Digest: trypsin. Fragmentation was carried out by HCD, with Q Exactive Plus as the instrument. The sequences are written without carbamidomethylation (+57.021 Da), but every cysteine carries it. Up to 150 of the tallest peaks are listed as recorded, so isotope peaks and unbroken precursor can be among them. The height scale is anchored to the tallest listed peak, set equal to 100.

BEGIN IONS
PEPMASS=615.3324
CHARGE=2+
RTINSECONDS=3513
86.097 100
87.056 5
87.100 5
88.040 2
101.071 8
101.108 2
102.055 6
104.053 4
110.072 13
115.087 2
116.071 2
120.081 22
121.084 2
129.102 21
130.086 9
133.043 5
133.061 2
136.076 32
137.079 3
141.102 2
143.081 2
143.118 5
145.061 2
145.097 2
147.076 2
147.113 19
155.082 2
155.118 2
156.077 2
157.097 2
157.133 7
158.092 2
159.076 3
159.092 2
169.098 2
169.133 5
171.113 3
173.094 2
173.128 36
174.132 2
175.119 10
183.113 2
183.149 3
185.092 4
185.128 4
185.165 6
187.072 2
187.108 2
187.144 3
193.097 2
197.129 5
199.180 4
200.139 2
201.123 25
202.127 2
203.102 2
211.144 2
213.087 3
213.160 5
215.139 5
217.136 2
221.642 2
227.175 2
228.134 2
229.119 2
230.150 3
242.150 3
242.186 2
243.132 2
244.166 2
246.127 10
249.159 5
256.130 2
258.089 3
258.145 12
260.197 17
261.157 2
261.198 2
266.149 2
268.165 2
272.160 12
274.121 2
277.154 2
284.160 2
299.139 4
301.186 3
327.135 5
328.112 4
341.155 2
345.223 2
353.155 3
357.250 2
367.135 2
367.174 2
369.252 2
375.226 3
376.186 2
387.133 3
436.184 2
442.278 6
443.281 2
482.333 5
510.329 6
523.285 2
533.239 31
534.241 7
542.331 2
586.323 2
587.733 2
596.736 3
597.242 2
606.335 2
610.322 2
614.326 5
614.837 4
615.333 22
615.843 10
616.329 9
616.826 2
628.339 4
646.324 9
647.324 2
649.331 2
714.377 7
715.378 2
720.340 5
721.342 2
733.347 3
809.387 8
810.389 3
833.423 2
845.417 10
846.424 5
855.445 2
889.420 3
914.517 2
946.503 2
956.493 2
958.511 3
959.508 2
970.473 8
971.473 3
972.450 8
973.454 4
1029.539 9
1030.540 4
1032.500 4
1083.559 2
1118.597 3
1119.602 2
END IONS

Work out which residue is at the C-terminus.
K, that is, lysine.

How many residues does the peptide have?
The peptide is 12 residues long.

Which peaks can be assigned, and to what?
y1 +K at 147.113, y2 +P at 244.166, y3 +G at 301.186, y5 +IQ at 542.331, y7 +GD at 714.377, y8 +M at 845.417, y9 +I at 958.511, y10 +A at 1029.539, b2 +TV at 201.123, b3 +A at 272.160, b11 at 1083.559, y1-H2O at 129.102, y1-NH3 at 130.086, y3-NH3 at 284.160, b2-H2O at 183.113, a2 at 173.128, prec++ at 615.333, imm L/I at 86.097, imm D at 88.040, imm Q at 101.071, imm K at 101.108, imm M at 104.053, imm L/I M+1 at 87.100, a2 M+1 at 174.132, b2 M+1 at 202.127, y7 M+1 at 715.378, y8 M+1 at 846.424, y9 M+1 at 959.508, y10 M+1 at 1030.540

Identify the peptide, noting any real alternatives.
TVAIMGDIQGPK
Confidence: near certain, 99%

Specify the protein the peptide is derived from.
Pyruvate kinase (GL50803_0017143, A8B498, Giardia intestinalis), residues 96 to 107.